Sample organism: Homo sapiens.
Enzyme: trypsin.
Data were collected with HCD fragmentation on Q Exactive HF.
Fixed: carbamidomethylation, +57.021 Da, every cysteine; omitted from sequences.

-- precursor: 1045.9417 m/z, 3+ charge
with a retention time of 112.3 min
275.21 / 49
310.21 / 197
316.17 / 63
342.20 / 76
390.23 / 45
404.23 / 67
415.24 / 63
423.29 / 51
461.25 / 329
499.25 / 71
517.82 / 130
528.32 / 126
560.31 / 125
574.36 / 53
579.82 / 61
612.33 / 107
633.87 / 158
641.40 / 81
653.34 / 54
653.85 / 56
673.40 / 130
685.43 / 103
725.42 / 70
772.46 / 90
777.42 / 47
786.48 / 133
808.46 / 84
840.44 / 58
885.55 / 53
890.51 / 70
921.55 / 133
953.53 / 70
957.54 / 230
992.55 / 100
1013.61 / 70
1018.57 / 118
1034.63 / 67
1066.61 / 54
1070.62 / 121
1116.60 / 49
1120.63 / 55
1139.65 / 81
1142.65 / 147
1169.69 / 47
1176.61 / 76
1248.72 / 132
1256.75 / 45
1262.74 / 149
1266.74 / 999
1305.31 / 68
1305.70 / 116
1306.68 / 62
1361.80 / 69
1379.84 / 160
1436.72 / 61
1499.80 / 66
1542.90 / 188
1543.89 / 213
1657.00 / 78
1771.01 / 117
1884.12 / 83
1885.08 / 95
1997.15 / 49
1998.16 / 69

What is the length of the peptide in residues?
Its length is 29 residues.

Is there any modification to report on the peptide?
Negative.

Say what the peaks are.
y2 275.21 | int PVL 310.21 | b3 316.17 | int IID 342.20 | y3 390.23 | b4 415.24 | int PVLI 423.29 | b5 528.32 | y12²⁺ 633.87 | b6 641.40 | y6 685.43 | y7 772.46 | y9 957.54 | y10 1070.62 | b11 1139.65 | y11 1169.69 | y12-H2O 1248.72 | y12 1266.74 | y13 1379.84 | y14 1542.90 | y14 iso1 1543.89 | y16 1771.01 | y18 1997.15 | y18 iso1 1998.16

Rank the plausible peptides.
FAPVLINAAEIIIDIYLPVIGQSPVVDKK (99%)